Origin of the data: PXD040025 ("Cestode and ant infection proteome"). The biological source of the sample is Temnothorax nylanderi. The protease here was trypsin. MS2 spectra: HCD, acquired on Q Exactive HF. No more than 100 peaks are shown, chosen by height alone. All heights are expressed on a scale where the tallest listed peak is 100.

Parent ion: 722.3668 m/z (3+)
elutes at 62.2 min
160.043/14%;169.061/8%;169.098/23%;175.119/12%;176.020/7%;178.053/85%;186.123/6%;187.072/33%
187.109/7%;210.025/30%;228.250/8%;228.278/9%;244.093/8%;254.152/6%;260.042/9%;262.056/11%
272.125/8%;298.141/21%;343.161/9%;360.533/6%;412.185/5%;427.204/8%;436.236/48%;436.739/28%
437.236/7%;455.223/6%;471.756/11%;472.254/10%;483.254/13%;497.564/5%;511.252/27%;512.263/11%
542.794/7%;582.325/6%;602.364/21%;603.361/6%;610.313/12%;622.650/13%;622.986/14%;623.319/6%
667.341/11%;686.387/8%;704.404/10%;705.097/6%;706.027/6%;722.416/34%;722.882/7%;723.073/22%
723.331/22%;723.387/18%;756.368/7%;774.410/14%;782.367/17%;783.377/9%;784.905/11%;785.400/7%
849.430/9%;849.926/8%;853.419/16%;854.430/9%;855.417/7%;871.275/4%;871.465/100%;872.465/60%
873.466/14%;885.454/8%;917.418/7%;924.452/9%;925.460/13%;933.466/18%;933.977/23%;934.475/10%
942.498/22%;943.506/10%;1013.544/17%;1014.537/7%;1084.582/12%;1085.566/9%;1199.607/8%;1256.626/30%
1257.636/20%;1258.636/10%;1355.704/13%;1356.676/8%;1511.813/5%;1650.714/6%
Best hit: EGIPAEGGVVGDAAAPGDGKLER
Posterior probability: 99%
Modifications: none
Elemental formula: C91H149N27O34
Calculated mass: 2164.0760 Da
Share of listed intensity explained: 55%
Observed mass: 2164.079 Da
Order not shown by the fragments: E1-G2, P4-A5, G7-V9, G17-D18, G19-E22
Peaks accounted for: 175.119 y1+ | 602.364 y5+ | 774.410 y7+ | 871.465 y8+ | 436.236 y8++ | 942.498 y9+ | 471.756 y9++ | 1013.544 y10+ | 1084.582 y11+ | 542.794 y11++ | 1199.607 y12+ | 1256.626 y13+ | 1355.704 y14+ | 784.905 y17++ | 849.430 y18++ | 933.466 y20++ | 622.650 y20+++ | 187.072 b2+ | 169.061 b2-H2O+ | 169.098 int. PA | 186.123 int. GK | 244.093 int. EGG | 272.125 int. VGD | 298.141 int. PAE | 343.161 int. EGGV | 412.185 int. PAEGG | 455.223 int. PGDGK | 511.252 int. PAEGGV | 436.739 y8++ isotope | 472.254 y9++ isotope | 622.986 y20+++ isotope | 623.319 y20+++ 2nd isotope | 785.400 y17++ isotope | 849.926 y18++ isotope | 872.465 y8+ isotope | 873.466 y8+ 2nd isotope | 943.506 y9+ isotope | 1257.636 y13+ isotope | 1258.636 y13+ 2nd isotope